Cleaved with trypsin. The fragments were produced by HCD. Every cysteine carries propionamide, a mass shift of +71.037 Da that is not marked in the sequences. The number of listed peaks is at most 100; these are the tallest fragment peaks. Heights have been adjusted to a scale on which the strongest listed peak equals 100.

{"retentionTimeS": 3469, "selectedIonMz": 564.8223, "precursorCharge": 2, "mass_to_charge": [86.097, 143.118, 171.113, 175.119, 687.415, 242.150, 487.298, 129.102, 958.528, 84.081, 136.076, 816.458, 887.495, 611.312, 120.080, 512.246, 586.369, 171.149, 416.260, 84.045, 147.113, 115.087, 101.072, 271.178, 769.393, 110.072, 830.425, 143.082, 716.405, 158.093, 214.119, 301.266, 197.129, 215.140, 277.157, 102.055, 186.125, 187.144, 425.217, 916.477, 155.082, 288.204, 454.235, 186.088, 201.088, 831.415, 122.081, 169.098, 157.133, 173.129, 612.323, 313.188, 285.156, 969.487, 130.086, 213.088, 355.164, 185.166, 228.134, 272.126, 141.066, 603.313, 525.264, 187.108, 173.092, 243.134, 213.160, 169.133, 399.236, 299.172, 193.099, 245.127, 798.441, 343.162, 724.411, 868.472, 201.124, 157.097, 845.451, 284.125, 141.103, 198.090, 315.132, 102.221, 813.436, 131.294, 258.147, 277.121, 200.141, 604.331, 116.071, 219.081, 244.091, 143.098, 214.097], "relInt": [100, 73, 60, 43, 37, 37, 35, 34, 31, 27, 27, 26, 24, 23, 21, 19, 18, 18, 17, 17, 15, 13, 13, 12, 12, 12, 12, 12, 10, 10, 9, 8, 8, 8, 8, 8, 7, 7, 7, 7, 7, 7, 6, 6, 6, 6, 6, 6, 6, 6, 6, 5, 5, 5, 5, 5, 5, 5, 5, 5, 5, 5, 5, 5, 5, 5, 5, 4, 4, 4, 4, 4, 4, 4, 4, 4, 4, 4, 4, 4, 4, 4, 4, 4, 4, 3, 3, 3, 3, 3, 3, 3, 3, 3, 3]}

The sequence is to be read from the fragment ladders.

Precursor (2+) at m/z 564.8223: neutral mass 1127.630 Da.

y series, C-terminal end first, starting from the mass of water plus a proton (19.018):
y1 175.119: +156.101 = R
y2 288.204: +113.085 = L/I
y(n) 416.260: +128.056 = a gap that may be Q, or A + G (this step gives no order)
y(n) 487.298: +71.038 = A
y(n) 586.369: +99.071 = V
y(n) 687.415: +101.046 = T
y(n) 816.458: +129.043 = E
y(n) 887.495: +71.037 = A
y(n) 958.528: +71.033 = A
The last y ion falls 170.11 short of MH+, which corresponds to a gap that may be A + V, or G + L/I (this step gives no order)

b series, read from the N-terminus, starting from a proton (1.007):
b2 171.113: +170.106 = a gap that may be A + V, or G + L/I (this step gives no order)
b3 242.150: +71.037 = A
b4 313.188: +71.038 = A

Reading, N- to C-terminus: [gap 170.106]AAETVA[gap 128.056]LR (unresolved stretches are given as masses). Any L could be I.

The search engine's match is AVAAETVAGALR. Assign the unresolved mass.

The gap of 170.106 is AV, calculated 170.106.
The gap of 128.056 is GA, calculated 128.059.
Peptide mass: 1127.630 Da (calculated).

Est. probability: 99%
What each peak is:
- 84.045: immonium E-H2O
- 86.097: immonium L/I
- 102.055: immonium E
- 115.087: AA-CO internal
- 143.082: AA internal
- 143.118: a2
- 158.093: y1-NH3
- 171.113: b2
- 173.092: AE-CO internal
- 173.129: TV-CO internal
- 175.119: y1
- 201.088: AE internal
- 201.124: TV internal
- 228.134: VAG internal
- 242.150: b3
- 271.178: y2-NH3
- 272.126: AAE internal
- 288.204: y2
- 299.172: VAGA internal
- 313.188: b4
- 399.236: y4-NH3
- 416.260: y4
- 487.298: y5
- 525.264: b6-H2O
- 586.369: y6
- 687.415: y7
- 798.441: y8-H2O
- 816.458: y8
- 887.495: y9
- 958.528: y10